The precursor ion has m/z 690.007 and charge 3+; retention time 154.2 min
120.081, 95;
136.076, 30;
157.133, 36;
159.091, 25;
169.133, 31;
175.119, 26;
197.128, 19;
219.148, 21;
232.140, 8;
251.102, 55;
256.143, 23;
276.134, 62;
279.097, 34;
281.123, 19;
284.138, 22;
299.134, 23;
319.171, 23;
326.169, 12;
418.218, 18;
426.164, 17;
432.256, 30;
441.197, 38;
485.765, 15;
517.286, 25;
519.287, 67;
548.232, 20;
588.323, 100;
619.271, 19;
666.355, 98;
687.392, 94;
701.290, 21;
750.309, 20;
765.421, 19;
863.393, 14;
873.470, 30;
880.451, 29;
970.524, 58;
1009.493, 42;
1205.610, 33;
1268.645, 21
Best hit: DYFQFVPSNPWVAVGWR (98%)
Molecular formula: C101H134N24O24
Theoretical neutral mass: 2067.0003 Da
Intensity explained: 62%
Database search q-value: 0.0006
Annotated peaks: {"F immonium": 120.081, "Y immonium": 136.076, "W immonium": 159.091, "int. VP-CO": 169.133, "y1": 175.119, "int. VP": 197.128, "a2": 251.102, "int. PW-CO": 256.143, "int. FQ": 276.134, "b2": 279.097, "int. PSN-H2O": 281.123, "int. PW": 284.138, "int. PSN": 299.134, "y3": 418.218, "b3": 426.164, "y8++": 485.765, "y4": 517.286, "y5": 588.323, "y6": 687.392, "b5": 701.290, "y7": 873.470, "y8": 970.524, "y11": 1268.645}

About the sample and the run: Conditions of this sample: organism: microbial mat metagenome (Epsilon- and Gammaproteobacteria); material: filamentous microbial biofilm; setting: shallow-water marine gas vent, about 3 m depth; extract: total protein, Laemmli buffer and urea, in-gel trypsin digest; method: label-free nanoLC-MS/MS, C18, Q Exactive HF, data-dependent acquisition. The digest was prepared with trypsin.